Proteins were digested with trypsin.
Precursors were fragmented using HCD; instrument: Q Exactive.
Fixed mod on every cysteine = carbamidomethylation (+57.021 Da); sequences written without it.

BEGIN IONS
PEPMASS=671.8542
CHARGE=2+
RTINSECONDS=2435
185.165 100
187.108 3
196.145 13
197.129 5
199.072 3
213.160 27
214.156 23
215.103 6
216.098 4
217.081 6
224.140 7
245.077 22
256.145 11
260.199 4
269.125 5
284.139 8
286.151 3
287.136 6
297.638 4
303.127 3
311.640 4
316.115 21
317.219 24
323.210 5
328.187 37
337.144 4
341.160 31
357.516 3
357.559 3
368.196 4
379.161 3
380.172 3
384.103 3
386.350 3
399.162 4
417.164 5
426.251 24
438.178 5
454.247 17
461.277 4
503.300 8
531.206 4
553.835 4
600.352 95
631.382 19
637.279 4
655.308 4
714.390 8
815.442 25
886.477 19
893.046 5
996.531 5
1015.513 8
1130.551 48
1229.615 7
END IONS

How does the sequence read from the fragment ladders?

The uncharged mass of the precursor at m/z 671.8542 (2+) is 1341.694 Da.

From the C-terminus, the y series, with water plus one proton (19.018) as its origin:
y2 260.199: +241.181 = a gap, perhaps K + L/I
y3 317.219: +57.020 = G
y4 503.300: +186.081 = W
y5 600.352: +97.052 = P
y6 714.390: +114.038 = N
y7 815.442: +101.052 = T
y8 886.477: +71.035 = A
y9 1015.513: +129.036 = E
y10 1130.551: +115.038 = D
y11 1229.615: +99.064 = V
The gap from the last y ion to the whole peptide (MH+) is 113.09, which corresponds to L/I

From the N-terminus, the b series, with one proton (1.007) as its origin:
b2 213.160: +212.153 = a gap, perhaps L/I + V
b3 328.187: +115.027 = D

Reading, N- to C-terminus: LVDEATNPWG(241.181 Da) (unresolved stretches are given as masses). Leu and Ile weigh the same, so both are written L.

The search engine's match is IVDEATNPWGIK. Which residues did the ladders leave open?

IK weighs 241.179, for the gap of 241.181.
Total: 1341.693 Da calculated, 1341.694 Da from the precursor.

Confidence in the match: very strong
Peak labels: 185.165 a2 | 187.108 internal VD-CO | 213.160 b2 | 215.103 internal VD | 216.098 internal TN | 217.081 internal DE-CO | 245.077 internal DE | 256.145 internal PW-CO | 260.199 y2 | 269.125 internal ATN-H2O | 284.139 internal PW | 287.136 internal ATN | 316.115 internal DEA | 317.219 y3 | 328.187 b3 | 341.160 internal PWG | 417.164 internal DEAT | 454.247 internal PWGI | 503.300 y4 | 600.352 y5 | 714.390 y6 | 815.442 y7 | 886.477 y8 | 1015.513 y9 | 1130.551 y10 | 1229.615 y11